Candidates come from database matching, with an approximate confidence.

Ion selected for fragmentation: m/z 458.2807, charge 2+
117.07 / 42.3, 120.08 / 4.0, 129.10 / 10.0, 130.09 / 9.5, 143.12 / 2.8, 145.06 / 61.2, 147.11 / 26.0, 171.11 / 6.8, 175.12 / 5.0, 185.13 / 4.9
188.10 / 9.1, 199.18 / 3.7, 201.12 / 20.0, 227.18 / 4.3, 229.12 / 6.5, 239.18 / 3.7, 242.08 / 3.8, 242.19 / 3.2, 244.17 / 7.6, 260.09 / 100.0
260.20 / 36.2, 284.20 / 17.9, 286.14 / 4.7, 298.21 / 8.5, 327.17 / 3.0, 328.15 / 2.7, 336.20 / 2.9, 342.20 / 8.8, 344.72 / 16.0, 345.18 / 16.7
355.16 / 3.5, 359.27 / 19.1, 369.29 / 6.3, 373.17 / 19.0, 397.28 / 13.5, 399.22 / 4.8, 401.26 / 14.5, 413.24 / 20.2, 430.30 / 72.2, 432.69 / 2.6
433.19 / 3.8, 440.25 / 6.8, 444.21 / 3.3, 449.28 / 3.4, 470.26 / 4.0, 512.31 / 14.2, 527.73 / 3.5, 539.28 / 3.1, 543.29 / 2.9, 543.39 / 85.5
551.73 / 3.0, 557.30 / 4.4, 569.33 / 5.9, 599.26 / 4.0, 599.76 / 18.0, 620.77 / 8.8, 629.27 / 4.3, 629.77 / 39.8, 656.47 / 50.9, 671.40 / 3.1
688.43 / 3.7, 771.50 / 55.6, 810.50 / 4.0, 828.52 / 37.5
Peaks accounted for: y_1 147.11, y_2 260.20, y_3 359.27, y_4 430.30, y_5 543.39, y_6 656.47, y_7 771.50, y_8 828.52, b_2 145.06, b_3 260.09, b_4 373.17, b_6 557.30, y_1-H2O 129.10, y_1-NH3 130.09, y_2-H2O 242.19, y_8-H2O 810.50, b_3-H2O 242.08, b_4-H2O 355.16, b_6-H2O 539.28, a_2 117.07, a_4 345.18, precursor-H2O++ 449.28, int AV-CO 143.12, int AV 171.11, int IA 185.13, int LI-CO 199.18, int DL-CO 201.12, int LI 227.18, int DL 229.12, int IAV 284.20, int GDL 286.14, int LIA 298.21, int DLI 342.20, int LIAV 397.28, int GDLI 399.22, int DLIA 413.24
Leading candidate: SGDLIAVIK (confidence 99%)
Mods: none
Theoretical neutral mass: 914.5437 Da
Precursor error: +3.5 ppm
Intensity explained: 79%
Residues whose order the peaks leave open: none

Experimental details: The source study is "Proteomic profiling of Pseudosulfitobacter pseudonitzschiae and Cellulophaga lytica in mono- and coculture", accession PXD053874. Organisms in this study: Cellulophaga lytica and Pseudosulfitobacter pseudonitzschiae. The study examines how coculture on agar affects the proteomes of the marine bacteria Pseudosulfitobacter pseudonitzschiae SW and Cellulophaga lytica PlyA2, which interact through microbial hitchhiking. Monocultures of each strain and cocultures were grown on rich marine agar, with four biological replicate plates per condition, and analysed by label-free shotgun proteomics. Sample conditions: material: cells from agar colonies; medium: RMAR agar (1.2% agar). The peptides come from proteins digested with trypsin. Recorded with HCD fragmentation (instrument: Orbitrap Exploris 480).